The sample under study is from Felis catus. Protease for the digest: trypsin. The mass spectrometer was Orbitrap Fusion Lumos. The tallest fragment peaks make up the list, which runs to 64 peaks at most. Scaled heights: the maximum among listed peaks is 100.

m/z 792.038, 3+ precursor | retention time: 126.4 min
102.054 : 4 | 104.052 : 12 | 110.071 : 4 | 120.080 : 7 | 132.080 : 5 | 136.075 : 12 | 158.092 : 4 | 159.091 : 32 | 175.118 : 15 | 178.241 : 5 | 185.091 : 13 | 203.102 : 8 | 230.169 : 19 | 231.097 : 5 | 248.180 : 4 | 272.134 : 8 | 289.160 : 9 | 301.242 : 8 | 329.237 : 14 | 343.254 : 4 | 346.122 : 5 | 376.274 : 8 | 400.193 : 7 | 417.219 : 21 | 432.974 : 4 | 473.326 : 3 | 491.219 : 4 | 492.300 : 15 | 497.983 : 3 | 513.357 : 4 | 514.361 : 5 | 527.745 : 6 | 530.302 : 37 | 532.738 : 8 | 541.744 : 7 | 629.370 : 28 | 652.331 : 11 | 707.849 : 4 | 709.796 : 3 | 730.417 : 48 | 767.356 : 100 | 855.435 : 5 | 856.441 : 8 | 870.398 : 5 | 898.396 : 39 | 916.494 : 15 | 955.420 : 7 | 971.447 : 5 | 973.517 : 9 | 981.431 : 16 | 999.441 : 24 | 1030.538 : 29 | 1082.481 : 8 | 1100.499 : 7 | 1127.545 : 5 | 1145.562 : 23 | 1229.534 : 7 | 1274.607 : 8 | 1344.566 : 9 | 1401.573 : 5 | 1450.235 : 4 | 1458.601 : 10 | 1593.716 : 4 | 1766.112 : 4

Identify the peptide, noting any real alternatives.
[TMT6plex]-VYC[Carbamidomethyl]DMTTEN[Deamidated]GGWTVIQNR [firm]

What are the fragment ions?
102.054 E immonium
104.052 M immonium
136.075 Y immonium
158.092 y1-NH3
159.091 W immonium
175.118 y1
185.091 int TT-H2O
203.102 int TT
230.169 cleaved tag
231.097 int TE
272.134 y2-NH3
289.160 y2
301.242 a1
329.237 b1
346.122 int TEN[Deamidated]
400.193 y3-NH3
417.219 y3
492.300 b2
530.302 y4
629.370 y5
652.331 b3
730.417 y6
767.356 b4
870.398 a5
898.396 b5
916.494 y7
971.447 a6
973.517 y8
981.431 b6-H2O
999.441 b6
1030.538 y9
1082.481 b7-H2O
1100.499 b7
1127.545 y10-H2O
1145.562 y10
1229.534 b8
1274.607 y11
1344.566 b9
1401.573 b10
1458.601 b11